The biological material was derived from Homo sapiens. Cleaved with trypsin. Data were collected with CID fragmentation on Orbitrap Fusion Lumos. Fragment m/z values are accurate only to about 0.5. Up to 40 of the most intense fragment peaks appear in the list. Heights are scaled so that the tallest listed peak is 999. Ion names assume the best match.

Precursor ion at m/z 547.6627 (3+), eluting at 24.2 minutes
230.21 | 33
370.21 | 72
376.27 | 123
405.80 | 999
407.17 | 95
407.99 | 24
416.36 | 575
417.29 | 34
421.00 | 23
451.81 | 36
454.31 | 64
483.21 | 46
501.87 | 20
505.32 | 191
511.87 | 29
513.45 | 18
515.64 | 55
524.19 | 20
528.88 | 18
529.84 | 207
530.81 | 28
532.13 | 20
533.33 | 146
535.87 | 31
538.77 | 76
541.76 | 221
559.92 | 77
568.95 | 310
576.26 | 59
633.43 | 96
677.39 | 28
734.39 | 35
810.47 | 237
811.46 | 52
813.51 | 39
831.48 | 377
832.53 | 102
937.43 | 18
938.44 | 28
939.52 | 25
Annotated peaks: 376.27 = y1 +K(tmt), 505.32 = y2 +E, 576.26 = y3 +A, 677.39 = y4 +T, 734.39 = y5 +G, 831.48 = y6 +P, 416.36 = y6 2+, 451.81 = y7 2+ +A, 370.21 = b6 2+, 810.47 = b7 +A, 405.80 = b7 2+, 454.31 = b8 2+ +P, 533.33 = b10 2+ +GT, 568.95 = b11 2+ +A, 407.17 = y6-H2O 2+, 559.92 = b11-H2O 2+, 633.43 = b12 2+ or y12-H2O 2+, 541.76 = precursor-H2O 3+, 811.46 = b7 M+1, 832.53 = y6 M+1
Possible identities:
  K(tmt)PAAAAAPGTAEK(tmt) (confidence 0.60)
  (tmt)-KPAAAAAPGTAEK(tmt) (confidence 0.35)
Measured neutral mass: 1639.966 Da